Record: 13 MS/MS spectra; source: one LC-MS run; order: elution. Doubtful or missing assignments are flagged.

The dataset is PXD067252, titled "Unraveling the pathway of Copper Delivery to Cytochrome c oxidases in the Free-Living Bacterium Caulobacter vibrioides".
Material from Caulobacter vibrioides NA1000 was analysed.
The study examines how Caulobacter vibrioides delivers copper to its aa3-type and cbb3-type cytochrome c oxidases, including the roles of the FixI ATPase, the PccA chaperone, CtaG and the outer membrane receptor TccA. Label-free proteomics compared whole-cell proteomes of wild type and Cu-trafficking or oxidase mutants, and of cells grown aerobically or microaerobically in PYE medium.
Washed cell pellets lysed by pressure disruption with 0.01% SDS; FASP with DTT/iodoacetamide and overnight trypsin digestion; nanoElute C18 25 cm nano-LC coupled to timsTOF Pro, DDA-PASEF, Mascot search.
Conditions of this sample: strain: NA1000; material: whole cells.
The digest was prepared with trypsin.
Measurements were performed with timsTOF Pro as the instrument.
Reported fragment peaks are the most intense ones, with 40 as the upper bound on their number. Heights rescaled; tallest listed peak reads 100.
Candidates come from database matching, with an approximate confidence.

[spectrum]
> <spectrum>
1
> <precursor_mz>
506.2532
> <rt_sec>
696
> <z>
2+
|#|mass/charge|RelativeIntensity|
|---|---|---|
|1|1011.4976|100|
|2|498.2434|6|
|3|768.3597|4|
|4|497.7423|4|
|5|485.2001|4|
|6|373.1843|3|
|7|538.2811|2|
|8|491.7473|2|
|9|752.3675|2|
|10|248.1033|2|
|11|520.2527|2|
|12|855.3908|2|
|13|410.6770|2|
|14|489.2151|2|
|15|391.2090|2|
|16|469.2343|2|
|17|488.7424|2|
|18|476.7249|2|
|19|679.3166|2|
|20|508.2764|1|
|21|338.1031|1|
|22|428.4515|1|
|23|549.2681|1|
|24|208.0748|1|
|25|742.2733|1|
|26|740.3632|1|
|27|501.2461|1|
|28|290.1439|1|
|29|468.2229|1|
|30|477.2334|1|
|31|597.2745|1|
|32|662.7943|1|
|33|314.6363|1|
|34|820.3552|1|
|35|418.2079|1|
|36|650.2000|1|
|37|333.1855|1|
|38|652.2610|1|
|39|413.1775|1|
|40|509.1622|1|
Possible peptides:
1. RSSSFNTGR [0.90]
Intensity explained: 69%; Cleavages seen: 4 of 8; Source protein: GDP-mannose 4,6-dehydratase (gmd, A0A0H3C5Y5); Location: 40-48; Measured neutral mass: 1010.492 Da; Residues the ladder does not order: F5-N6, T7-R9
Fragment matches: 333.1855 y3, 410.6770 b8-NH3^2, 418.2079 b4, 497.7423 prec-NH3^2, 679.3166 b6, 768.3597 y7, 820.3552 b8-NH3, 855.3908 y8, 1011.4976 prec

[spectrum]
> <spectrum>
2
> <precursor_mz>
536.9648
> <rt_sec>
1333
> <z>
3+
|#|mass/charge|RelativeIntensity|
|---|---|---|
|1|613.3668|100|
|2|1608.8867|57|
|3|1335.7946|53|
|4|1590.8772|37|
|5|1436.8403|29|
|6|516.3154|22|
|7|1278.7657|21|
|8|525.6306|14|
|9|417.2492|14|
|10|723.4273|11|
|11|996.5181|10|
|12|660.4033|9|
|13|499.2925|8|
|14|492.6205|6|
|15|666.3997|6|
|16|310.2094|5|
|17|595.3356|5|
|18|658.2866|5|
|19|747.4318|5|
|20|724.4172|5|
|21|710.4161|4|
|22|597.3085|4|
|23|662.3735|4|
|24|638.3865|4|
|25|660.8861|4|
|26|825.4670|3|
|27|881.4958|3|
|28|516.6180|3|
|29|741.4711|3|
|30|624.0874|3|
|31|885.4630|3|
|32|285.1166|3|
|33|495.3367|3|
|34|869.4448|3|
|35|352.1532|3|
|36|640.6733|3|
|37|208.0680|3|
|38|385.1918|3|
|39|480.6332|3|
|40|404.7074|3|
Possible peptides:
1. DGTGGNRPLKPVLER [0.99]
Intensity explained: 69%; Cleavages seen: 9 of 14; Source protein: Replication restart protein PriA (priA, A0A0H3C3D4); Location: 51-65; Measured neutral mass: 1607.873 Da; Residues the ladder does not order: G5-R7, P8-L9, L13-R15
Fragment matches: 385.1918 int(GGNR), 417.2492 y3, 499.2925 y4-NH3, 516.3154 y4, 613.3668 y5, 658.2866 b7, 710.4161 y13-NH3^2, 741.4711 y6, 747.4318 y14^2, 996.5181 b10, 1278.7657 y11, 1335.7946 y12, 1436.8403 y13, 1608.8867 prec

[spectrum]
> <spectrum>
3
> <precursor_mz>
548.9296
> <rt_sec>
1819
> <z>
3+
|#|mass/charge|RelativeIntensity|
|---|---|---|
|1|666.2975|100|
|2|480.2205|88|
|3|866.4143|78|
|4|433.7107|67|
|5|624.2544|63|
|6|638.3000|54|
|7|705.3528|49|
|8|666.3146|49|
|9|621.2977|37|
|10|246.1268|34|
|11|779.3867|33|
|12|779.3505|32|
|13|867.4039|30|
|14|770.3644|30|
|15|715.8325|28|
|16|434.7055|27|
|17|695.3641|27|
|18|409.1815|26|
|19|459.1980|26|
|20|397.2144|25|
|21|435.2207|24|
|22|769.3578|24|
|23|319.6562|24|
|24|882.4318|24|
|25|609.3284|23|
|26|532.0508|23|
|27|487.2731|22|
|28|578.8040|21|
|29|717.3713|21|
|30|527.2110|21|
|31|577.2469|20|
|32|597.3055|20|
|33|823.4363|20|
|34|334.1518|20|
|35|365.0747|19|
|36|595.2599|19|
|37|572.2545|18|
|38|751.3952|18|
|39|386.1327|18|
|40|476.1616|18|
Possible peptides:
1. AAHEAWLPGYM(+15.99)SAPK [0.90]
Intensity explained: 33%; Cleavages seen: 5 of 14; Source protein: Phosphoribosylformylglycinamidine synthase subunit PurL (purL, Q9A5F0); Location: 724-738; Measured neutral mass: 1643.767 Da; Residues the ladder does not order: A1-E4, G9-K15
Fragment matches: 409.1815 b4, 433.7107 y8^2, 480.2205 b5, 666.2975 b6, 751.3952 a7, 769.3578 y7, 779.3867 b7, 866.4143 y8

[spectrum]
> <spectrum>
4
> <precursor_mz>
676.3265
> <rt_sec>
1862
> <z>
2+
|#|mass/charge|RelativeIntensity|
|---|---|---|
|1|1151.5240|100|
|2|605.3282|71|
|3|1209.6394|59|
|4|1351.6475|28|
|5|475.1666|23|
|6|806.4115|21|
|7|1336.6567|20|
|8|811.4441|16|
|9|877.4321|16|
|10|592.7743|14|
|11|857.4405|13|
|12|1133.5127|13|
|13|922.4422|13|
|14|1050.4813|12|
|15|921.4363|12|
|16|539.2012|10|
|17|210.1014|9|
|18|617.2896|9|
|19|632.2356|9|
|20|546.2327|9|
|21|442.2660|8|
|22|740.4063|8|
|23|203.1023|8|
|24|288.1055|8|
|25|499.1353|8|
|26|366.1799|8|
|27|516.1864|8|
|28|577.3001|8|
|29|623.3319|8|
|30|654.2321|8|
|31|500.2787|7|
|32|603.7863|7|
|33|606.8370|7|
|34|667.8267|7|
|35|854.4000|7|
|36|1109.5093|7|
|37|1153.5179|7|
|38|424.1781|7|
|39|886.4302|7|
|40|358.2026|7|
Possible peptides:
1. TVTEDEIEM(+15.99)LR [0.90]
Intensity explained: 40%; Cleavages seen: 4 of 10; Source protein: GPH-family phosphatase (CCNA_01715, A0A0H3C789); Location: 48-58; Measured neutral mass: 1350.638 Da; Residues the ladder does not order: T1-V2, E6-R11
Fragment matches: 475.1666 int(TEDE), 546.2327 b5, 617.2896 y10-NH3^2, 806.4115 y6, 857.4405 y7-CH4SO, 921.4363 y7, 922.4422 y7 13C, 1050.4813 y8, 1133.5127 y9-H2O, 1151.5240 y9, 1351.6475 prec

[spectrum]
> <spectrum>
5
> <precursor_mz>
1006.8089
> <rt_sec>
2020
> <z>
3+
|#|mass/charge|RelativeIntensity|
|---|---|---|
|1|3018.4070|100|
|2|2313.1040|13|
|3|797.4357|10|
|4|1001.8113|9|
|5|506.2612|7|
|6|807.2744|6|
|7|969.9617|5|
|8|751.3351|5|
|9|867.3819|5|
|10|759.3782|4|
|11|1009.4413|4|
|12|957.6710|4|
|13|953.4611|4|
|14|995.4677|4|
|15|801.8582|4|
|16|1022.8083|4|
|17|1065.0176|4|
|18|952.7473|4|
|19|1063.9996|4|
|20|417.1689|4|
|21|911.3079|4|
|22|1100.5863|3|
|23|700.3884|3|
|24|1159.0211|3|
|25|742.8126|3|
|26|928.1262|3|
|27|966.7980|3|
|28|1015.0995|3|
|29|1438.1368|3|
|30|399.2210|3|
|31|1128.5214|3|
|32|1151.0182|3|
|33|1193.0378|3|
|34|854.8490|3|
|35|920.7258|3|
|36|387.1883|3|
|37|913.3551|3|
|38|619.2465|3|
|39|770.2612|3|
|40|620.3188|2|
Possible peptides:
1. ATFGELSGEPAKVETPDTM(+15.99)DEPPVGQSGR [0.60]
Measured neutral mass: 3017.405 Da
Fragment matches: 399.2210 y8^2, 742.8126 y14-NH3^2, 751.3351 y14^2, 759.3782 b15^2, 797.4357 y8, 801.8582 y15^2, 1063.9996 y20^2, 1128.5214 y21^2, 1151.0182 b22-H2O^2, 2313.1040 y22, 3018.4070 prec

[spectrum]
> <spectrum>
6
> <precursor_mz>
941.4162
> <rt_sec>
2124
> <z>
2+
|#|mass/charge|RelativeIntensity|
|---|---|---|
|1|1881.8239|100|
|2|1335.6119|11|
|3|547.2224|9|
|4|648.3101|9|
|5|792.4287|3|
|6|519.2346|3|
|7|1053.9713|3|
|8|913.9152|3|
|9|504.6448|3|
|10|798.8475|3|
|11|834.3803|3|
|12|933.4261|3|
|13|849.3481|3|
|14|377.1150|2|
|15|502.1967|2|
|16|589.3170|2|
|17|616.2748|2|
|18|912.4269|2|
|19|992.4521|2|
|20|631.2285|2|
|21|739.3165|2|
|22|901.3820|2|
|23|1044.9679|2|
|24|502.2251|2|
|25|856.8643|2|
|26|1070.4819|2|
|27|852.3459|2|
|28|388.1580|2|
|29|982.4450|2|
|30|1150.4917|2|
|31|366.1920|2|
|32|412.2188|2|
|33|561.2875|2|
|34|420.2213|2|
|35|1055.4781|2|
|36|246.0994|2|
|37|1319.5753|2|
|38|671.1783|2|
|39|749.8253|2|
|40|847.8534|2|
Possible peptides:
1. GLDTC(+57.02)PQEFWSHYNK [0.90]
Intensity explained: 68%; Cleavages seen: 6 of 14; Source protein: FMN-binding nitroreductase family enzyme (CCNA_00327, A0A0H3C5M4); Location: 158-172; Measured neutral mass: 1880.818 Da; Residues the ladder does not order: G1-D3, T4-C5, P6-E8, H12-K15
Fragment matches: 377.1150 int(DTC(+57.02)), 547.2224 b5, 561.2875 y4, 648.3101 y5, 739.3165 y11-H2O^2, 798.8475 y12^2, 834.3803 y6, 847.8534 y13-NH3^2, 901.3820 b8, 1335.6119 y10, 1881.8239 prec

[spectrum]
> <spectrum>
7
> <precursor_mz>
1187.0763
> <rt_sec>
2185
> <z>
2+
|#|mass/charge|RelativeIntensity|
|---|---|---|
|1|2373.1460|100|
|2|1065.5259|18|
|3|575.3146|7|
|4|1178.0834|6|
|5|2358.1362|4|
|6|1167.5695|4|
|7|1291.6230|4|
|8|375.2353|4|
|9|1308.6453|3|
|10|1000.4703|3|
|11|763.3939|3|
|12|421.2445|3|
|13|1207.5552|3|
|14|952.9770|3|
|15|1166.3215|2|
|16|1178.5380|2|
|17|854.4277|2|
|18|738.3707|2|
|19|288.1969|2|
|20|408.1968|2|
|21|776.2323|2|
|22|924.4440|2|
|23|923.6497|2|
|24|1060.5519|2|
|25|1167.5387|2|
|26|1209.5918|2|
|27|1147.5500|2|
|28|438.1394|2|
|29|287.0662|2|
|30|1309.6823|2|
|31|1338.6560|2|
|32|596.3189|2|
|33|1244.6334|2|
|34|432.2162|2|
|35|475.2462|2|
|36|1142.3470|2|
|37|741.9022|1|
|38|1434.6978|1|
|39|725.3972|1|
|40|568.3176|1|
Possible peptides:
1. AYATLM(+15.99)QQNGLTPETYEASLR [0.90]
Intensity explained: 71%; Cleavages seen: 5 of 20; Source protein: Parvulin-like PPIase (CCNA_01971, A0A0H3C975); Location: 143-163; Measured neutral mass: 2372.138 Da; Residues the ladder does not order: A1-L11, P13-T15, E17-A18, S19-R21
Fragment matches: 375.2353 y3, 575.3146 y5, 738.3707 y6, 1065.5259 y9, 1178.0834 prec-H2O^2, 1178.5380 prec-NH3^2, 1207.5552 b11, 1244.6334 b12-CH4SO, 1291.6230 b12-NH3, 1308.6453 b12, 2373.1460 prec

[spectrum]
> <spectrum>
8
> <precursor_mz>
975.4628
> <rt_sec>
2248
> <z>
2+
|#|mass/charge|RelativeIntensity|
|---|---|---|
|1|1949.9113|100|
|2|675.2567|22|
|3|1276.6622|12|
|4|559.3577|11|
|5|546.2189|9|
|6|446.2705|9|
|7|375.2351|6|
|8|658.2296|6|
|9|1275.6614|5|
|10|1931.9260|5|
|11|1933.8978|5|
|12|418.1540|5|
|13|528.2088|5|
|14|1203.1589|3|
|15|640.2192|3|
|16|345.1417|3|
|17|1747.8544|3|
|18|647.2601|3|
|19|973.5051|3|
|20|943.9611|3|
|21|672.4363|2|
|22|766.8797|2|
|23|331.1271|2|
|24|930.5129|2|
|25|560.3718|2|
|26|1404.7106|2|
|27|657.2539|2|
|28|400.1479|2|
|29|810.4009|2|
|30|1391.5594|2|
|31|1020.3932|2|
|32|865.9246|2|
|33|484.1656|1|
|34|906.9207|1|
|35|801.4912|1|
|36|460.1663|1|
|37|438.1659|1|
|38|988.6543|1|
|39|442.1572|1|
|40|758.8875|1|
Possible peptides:
1. SDQSQEPTM(+15.99)EEILASIR [0.99]
Intensity explained: 83%; Cleavages seen: 11 of 16; Source protein: Pole-organizing protein popZ (popZ, A0A0H3C7Y4); Location: 2-18; Measured neutral mass: 1948.911 Da; Residues the ladder does not order: S1-D2, P7-M9, S15-R17
Fragment matches: 331.1271 b3, 345.1417 int(SQE), 375.2351 y3, 400.1479 b4-H2O, 418.1540 b4, 446.2705 y4, 528.2088 b5-H2O, 546.2189 b5, 559.3577 y5, 647.2601 a6, 657.2539 b6-H2O, 658.2296 b6-NH3, 672.4363 y6, 675.2567 b6, 766.8797 y13^2, 801.4912 y7, 810.4009 y14^2, 865.9246 y15-NH3^2, 930.5129 y8, 1020.3932 b9, 1275.6614 y11, 1391.5594 b12, 1404.7106 y12, 1747.8544 y15, 1949.9113 prec

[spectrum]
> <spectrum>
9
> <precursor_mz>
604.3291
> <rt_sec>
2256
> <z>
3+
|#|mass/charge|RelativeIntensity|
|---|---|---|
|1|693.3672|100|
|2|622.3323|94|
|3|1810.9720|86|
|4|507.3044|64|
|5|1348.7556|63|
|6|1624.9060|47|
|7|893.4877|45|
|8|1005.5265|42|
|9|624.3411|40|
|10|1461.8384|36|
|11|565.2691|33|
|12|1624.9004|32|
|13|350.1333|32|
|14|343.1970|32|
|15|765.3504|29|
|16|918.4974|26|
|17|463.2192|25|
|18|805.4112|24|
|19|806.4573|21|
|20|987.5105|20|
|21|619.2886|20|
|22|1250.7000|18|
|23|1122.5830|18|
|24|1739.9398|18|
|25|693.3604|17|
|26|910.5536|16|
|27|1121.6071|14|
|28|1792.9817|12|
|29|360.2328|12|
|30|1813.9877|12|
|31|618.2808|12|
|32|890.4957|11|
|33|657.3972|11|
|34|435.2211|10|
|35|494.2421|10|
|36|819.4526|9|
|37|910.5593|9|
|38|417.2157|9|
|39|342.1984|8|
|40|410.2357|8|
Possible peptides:
1. ADYIVKDISLADFGRK [0.99]
Intensity explained: 72%; Cleavages seen: 12 of 15; Source protein: Adenosylhomocysteinase (ahcY, Q9ABH0); Location: 2-17; Measured neutral mass: 1809.965 Da; Residues the ladder does not order: V5-K6, G14-K16
Fragment matches: 343.1970 int(VKD), 350.1333 b3, 360.2328 y3, 435.2211 a4, 463.2192 b4, 507.3044 y4, 622.3323 y5, 693.3672 y6, 805.4112 b7, 806.4573 y7, 890.4957 a8, 893.4877 y8, 918.4974 b8, 987.5105 b9-H2O, 1005.5265 b9, 1121.6071 y10, 1348.7556 y12, 1461.8384 y13, 1624.9060 y14, 1739.9398 y15, 1810.9720 prec

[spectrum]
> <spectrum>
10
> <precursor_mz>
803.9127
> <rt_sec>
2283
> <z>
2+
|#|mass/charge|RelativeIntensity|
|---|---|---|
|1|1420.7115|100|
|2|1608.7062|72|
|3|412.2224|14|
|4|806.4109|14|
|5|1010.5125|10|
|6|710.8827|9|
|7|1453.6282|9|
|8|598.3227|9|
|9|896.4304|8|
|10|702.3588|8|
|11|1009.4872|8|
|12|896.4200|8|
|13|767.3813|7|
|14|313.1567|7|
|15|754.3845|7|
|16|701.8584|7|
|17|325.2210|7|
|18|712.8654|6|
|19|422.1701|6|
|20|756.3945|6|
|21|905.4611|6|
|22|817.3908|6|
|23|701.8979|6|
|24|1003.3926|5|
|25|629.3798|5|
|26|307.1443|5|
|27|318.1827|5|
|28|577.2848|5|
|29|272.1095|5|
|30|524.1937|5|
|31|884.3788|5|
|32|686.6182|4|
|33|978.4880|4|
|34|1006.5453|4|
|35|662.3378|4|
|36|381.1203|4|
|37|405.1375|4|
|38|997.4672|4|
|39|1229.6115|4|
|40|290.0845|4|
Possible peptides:
1. VSPSQVLETAYPGMK [0.90]
Intensity explained: 41%; Cleavages seen: 6 of 14; Source protein: GTP pyrophosphokinase rsh (spoT, A0A0H3C9W6); Location: 556-570; Measured neutral mass: 1605.811 Da; Residues the ladder does not order: S4-V6, T9-K15
Fragment matches: 412.2224 int(PSQV), 598.3227 b6, 662.3378 y12^2, 701.8584 y13-H2O^2, 702.3588 y13-NH3^2, 754.3845 y14^2, 767.3813 y7, 896.4200 y8, 1009.4872 y9, 1420.7115 y13

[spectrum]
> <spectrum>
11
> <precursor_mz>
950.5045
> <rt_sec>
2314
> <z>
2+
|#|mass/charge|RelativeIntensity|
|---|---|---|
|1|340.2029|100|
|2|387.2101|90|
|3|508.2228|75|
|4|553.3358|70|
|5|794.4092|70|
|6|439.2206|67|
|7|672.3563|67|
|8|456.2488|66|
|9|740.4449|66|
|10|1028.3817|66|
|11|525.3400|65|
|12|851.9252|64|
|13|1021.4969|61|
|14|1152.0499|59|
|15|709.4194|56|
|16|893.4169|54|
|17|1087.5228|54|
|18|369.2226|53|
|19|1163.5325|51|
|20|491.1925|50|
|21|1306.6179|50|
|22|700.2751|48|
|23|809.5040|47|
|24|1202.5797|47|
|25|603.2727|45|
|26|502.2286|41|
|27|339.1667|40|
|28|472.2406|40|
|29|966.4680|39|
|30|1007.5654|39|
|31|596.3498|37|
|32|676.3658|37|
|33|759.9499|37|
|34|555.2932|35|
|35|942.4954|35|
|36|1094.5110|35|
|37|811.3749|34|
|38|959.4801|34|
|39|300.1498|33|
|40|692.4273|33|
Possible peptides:
1. LVTPAALAAAGATNAVDAM(+15.99)R [0.60]
Measured neutral mass: 1898.994 Da
Fragment matches: 491.1925 y4-NH3, 502.2286 y10-H2O^2, 508.2228 y4, 525.3400 a6, 553.3358 b6, 893.4169 y8, 1163.5325 y12

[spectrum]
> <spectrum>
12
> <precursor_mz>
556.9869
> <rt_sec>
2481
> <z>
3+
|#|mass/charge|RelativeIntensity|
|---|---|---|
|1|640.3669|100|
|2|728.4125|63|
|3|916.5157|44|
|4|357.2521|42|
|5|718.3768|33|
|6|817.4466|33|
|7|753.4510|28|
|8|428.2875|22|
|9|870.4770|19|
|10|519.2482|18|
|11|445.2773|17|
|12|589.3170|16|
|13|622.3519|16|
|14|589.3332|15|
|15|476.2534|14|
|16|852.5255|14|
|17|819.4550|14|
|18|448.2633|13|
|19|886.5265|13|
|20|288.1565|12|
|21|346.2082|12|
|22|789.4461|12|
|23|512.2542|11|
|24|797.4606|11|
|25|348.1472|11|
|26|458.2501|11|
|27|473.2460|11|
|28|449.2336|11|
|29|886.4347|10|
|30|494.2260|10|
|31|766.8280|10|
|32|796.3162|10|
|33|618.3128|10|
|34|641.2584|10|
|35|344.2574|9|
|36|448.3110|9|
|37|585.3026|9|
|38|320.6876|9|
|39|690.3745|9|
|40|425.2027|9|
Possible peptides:
1. KAEFIEVVLPDAPLK [0.90]
Intensity explained: 52%; Cleavages seen: 8 of 14; Source protein: histidine kinase (cenK, A0A0H3C509); Location: 156-170; Measured neutral mass: 1667.939 Da; Residues the ladder does not order: K1-F4, P10-D11, P13-K15
Fragment matches: 320.6876 y6^2, 357.2521 y3, 428.2875 y4, 476.2534 b4, 519.2482 int(EFIE), 589.3332 b5, 622.3519 y6-H2O, 640.3669 y6, 718.3768 b6, 753.4510 y7, 817.4466 b7, 852.5255 y8, 916.5157 b8

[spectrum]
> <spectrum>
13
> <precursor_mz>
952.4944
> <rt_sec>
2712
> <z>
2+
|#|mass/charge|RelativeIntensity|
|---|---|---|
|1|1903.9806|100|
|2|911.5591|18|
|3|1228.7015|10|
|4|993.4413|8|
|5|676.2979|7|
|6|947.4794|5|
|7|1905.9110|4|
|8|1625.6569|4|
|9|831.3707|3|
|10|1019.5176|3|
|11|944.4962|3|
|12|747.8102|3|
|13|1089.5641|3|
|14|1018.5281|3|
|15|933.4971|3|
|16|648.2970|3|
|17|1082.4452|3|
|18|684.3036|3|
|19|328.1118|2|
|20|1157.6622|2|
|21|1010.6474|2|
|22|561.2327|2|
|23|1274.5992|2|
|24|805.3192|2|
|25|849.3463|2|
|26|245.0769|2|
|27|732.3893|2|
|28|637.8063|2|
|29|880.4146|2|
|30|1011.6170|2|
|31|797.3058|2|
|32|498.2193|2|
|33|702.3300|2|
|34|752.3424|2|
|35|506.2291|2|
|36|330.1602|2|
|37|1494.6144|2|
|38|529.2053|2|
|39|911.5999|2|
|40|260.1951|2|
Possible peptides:
1. FGLDGGEAM(+15.99)VPALEQIIK [0.90]
Intensity explained: 67%; Cleavages seen: 5 of 17; Source protein: 2-oxoglutarate dehydrogenase E1 component (sucA, A0A0H3C4B5); Location: 260-277; Measured neutral mass: 1902.974 Da; Residues the ladder does not order: F1-E7, M9-V10, P11-L13, E14-I16, I17-K18
Fragment matches: 260.1951 y2, 648.2970 a7, 676.2979 b7, 911.5591 y8, 993.4413 b10, 1157.6622 y10, 1228.7015 y11, 1274.5992 b13, 1903.9806 prec
Looks chimeric with: ISSSEEFEGNPMADMAAAASQEVELSR, charge 3, m/z 952.76; its peaks: 732.3893 y6, 947.4794 y8, 1089.5641 y10, 1494.6144 b14, 1625.6569 b15